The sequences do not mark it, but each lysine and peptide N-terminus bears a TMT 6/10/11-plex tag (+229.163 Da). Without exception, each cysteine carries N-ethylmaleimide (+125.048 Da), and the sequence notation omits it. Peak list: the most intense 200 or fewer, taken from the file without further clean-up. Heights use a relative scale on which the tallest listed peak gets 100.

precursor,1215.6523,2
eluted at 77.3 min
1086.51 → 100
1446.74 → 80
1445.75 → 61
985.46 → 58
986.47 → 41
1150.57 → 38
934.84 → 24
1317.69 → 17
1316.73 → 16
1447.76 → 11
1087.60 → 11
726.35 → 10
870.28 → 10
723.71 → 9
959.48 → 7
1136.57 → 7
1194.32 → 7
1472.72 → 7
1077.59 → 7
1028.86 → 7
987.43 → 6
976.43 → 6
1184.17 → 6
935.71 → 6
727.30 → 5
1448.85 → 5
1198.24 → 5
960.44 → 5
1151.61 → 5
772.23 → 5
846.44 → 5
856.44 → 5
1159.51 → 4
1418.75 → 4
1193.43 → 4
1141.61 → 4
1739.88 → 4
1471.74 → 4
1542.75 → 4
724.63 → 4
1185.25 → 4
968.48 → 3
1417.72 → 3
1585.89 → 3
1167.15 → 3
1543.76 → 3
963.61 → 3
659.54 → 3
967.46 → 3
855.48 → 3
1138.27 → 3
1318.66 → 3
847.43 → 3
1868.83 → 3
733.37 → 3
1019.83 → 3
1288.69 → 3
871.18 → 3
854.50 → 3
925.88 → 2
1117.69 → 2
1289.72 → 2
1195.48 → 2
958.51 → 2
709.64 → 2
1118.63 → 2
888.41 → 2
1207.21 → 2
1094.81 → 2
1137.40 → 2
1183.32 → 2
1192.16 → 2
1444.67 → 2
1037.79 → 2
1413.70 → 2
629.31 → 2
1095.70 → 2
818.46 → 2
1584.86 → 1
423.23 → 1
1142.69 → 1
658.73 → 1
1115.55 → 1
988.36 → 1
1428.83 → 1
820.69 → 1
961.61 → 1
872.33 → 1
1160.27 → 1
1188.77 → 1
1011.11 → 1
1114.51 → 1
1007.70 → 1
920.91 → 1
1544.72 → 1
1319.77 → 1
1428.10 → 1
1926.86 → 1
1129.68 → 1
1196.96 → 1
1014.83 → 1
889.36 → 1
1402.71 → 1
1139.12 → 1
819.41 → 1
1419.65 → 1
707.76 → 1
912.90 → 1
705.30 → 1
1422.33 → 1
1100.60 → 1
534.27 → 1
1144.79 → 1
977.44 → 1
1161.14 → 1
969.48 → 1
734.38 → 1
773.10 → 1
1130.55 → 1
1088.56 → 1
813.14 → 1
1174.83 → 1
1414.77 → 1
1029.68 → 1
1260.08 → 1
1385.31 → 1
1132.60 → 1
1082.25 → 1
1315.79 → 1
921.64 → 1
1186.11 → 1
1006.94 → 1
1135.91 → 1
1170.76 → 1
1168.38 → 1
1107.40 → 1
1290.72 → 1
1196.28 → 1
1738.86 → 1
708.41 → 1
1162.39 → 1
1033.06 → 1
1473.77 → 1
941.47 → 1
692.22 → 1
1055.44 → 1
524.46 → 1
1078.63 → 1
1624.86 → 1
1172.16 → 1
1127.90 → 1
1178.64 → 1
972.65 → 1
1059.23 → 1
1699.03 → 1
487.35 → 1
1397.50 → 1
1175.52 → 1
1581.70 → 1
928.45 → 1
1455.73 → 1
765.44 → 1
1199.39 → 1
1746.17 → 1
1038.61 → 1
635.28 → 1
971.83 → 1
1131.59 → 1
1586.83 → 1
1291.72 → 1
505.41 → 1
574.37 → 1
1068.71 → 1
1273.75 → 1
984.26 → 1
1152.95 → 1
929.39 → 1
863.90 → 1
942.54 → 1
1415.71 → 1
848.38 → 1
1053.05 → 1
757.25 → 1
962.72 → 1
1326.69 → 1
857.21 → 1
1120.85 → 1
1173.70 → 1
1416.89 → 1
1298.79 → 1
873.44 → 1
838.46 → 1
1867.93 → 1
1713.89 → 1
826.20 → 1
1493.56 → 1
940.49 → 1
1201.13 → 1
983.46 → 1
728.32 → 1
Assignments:
* 1086.51 = b15++
* 1445.75 = b8
* 985.46 = y9
* 986.47 = y9 isotope
* 1150.57 = b16++
* 934.84 = b12++
* 1316.73 = b7
* 870.28 = b11++ or y8-H2O
* 723.71 = b8++
* 959.48 = b6
* 960.44 = b6 isotope
* 846.44 = b5
* 1471.74 = y11
* 1542.75 = b9
* 968.48 = y9-NH3
* 1417.72 = a8
* 1543.76 = b9 isotope
* 963.61 = y14++
* 967.46 = y9-H2O
* 847.43 = b5 isotope
* 733.37 = b4
* 1288.69 = a7
* 969.48 = y9-NH3 isotope
* 734.38 = b4 isotope
Interpretation: STSCLLKEPPVETSDQL
P(correct): 0.99
Lower-ranked matches: none found
PTMs: only the fixed ones; Formula: C100[13C]8H178N22[15N]2O36S; Monoisotopic mass: 2429.2765 Da; Precursor mass error: +5.6 ppm; Explained intensity: 49%; Cleavages seen: 10 of 16; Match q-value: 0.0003; Source protein: Testis-expressed protein 2 (Tex2, Q6ZPJ0); Protein's organism: Mus musculus

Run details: The sample analysed here came from Mus musculus. Digestion: trypsin. Run on LTQ Orbitrap Velos, fragmented with CID. Fragment m/z values are accurate only to about 0.5.